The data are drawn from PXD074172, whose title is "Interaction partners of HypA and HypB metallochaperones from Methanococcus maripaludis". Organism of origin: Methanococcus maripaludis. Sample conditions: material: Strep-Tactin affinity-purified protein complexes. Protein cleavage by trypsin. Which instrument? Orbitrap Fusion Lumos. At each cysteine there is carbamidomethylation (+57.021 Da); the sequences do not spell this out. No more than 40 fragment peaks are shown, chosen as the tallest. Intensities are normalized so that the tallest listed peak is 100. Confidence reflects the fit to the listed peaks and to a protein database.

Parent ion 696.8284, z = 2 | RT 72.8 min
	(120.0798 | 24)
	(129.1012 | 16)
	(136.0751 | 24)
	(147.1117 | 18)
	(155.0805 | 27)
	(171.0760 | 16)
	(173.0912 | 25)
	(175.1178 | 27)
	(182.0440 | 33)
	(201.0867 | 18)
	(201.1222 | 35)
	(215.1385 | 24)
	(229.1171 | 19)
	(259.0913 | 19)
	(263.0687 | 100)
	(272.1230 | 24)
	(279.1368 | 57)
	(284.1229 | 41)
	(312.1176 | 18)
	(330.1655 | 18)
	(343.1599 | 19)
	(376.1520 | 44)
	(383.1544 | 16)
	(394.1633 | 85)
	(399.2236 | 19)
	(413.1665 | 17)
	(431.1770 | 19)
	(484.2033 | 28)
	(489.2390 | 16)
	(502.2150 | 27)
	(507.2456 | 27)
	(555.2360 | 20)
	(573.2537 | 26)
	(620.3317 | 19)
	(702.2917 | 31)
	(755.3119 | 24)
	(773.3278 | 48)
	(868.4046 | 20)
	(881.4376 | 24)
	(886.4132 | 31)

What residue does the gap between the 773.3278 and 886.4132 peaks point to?
Observed difference: 113.0854. Matching residue: leucine or isoleucine (L/I). Residue mass: 113.0841.

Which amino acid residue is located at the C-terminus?
L/I (leucine or isoleucine).

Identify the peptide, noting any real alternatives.
ATEEAAEALIDM(ox)L 99%

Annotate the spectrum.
{"263.0687": "internal DM(ox)", "394.1633": "y3", "279.1368": "y2", "773.3278": "b8", "376.1520": "y3-H2O", "284.1229": "b3-H2O", "201.1222": "internal ID-CO", "886.4132": "b9", "702.2917": "b7", "484.2033": "b5-H2O", "502.2150": "b5", "507.2456": "y4", "155.0805": "b2-H2O", "573.2537": "b6", "173.0912": "b2", "215.1385": "y2-CH4SO", "272.1230": "internal EAA", "755.3119": "b8-H2O", "868.4046": "b9-H2O", "555.2360": "b6-H2O", "259.0913": "internal EE", "229.1171": "internal ID", "620.3317": "y5", "343.1599": "internal AAEA", "431.1770": "b4", "201.0867": "internal EA", "330.1655": "y3-CH4SO", "413.1665": "b4-H2O", "489.2390": "y4-H2O"}